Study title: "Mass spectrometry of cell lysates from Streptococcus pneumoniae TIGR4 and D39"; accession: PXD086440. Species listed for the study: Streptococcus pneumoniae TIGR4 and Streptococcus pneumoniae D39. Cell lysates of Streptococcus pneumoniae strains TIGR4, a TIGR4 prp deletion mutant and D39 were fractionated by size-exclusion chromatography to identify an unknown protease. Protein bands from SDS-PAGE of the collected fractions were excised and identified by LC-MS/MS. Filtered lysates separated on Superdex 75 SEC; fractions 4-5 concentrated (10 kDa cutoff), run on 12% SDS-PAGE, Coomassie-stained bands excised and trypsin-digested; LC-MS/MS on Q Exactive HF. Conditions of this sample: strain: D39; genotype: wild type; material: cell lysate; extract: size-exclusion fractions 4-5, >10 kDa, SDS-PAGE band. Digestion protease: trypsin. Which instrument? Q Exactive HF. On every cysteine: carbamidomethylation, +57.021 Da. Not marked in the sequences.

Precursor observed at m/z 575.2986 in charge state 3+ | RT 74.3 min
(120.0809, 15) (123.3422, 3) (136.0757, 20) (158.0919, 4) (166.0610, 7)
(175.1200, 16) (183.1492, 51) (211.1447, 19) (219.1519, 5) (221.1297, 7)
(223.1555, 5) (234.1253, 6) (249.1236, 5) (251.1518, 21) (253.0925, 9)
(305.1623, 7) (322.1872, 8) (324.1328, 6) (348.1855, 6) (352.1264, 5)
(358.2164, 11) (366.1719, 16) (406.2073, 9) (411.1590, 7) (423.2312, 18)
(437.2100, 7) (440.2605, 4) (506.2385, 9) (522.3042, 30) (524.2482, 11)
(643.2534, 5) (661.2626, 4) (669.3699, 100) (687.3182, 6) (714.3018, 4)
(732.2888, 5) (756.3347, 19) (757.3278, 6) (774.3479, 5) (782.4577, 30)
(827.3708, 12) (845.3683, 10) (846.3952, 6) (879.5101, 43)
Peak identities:
* 175.1200 = y1
* 322.1872 = y2
* 423.2312 = y3
* 522.3042 = y4
* 669.3699 = y5
* 782.4577 = y6
* 879.5101 = y7
* 440.2605 = y7++
* 251.1518 = b2
* 366.1719 = b3
* 437.2100 = b4
* 524.2482 = b5
* 687.3182 = b6
* 774.3479 = b7
* 845.3683 = b8
* 158.0919 = y1-NH3
* 305.1623 = y2-NH3
* 406.2073 = y3-NH3
* 506.2385 = b5-H2O
* 756.3347 = b7-H2O
* 827.3708 = b8-H2O
* 223.1555 = a2
* 183.1492 = PI-CO internal
* 211.1447 = PI internal
* 221.1297 = TF-CO internal
* 249.1236 = TF internal
* 253.0925 = HD internal
* 324.1328 = HDA internal
* 120.0809 = imm F
* 136.0757 = imm Y
What it could be:
1. IHDASYSAPIFVTFR: near certain
Modified residues: none
Chemical formula: C81H118N20O22
Intensity explained: 87%
Bond coverage: 13 of 14
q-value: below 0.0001
Species: Streptococcus pneumoniae